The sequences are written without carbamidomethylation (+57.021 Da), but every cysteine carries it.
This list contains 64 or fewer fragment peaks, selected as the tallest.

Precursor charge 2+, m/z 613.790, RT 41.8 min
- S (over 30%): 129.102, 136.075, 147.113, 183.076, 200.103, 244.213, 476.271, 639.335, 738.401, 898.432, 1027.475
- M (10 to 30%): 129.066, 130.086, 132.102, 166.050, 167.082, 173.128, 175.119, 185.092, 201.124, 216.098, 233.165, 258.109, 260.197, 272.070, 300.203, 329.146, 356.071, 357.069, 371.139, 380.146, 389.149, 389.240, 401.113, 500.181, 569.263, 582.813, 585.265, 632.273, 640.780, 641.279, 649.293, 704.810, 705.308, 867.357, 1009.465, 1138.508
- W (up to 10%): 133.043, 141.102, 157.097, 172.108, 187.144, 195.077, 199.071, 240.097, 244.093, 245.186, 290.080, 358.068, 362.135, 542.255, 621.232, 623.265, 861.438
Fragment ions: 129.102 is y1-18, 130.086 is y1-17, 133.043 is imm. C(cam), 136.075 is imm. Y, 147.113 is y1, 172.108 is a2, 183.076 is b2-17, 200.103 is b2, 240.097 is internal-QE-18, 258.109 is internal-QE, 260.197 is y2, 272.070 is internal-EC-18, 290.080 is internal-EC, 329.146 is b3, 362.135 is internal-YSE-18, 371.139 is internal-ECV-18, 380.146 is internal-YSE, 389.149 is internal-ECV, 389.240 is y3, 476.271 is y4, 569.263 is y9-18^2+, 639.335 is y5, 738.401 is y6, 898.432 is y7, 1009.465 is y8-18, 1027.475 is y8, 1138.508 is y9-17
Best candidate: AQECVYSEIK (prob. 99%)
Explained intensity: 62%; Cleavages seen: 8 of 9; Source protein: GOLD domain-containing protein (EHI_038590, A0A8U0WP28); Species: Entamoeba histolytica; Precursor neutral mass: 1225.565 Da

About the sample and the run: This sample is of Entamoeba histolytica HM-1:IMSS origin. Experimental condition: strain: HM-1:IMSS; material: trophozoites; genotype: HA-EhRacM overexpression; treatment: DSP crosslinking; medium: BIS medium; extract: anti-HA co-immunoprecipitation eluate. The protease here was trypsin. The instrument used was Orbitrap Fusion Lumos.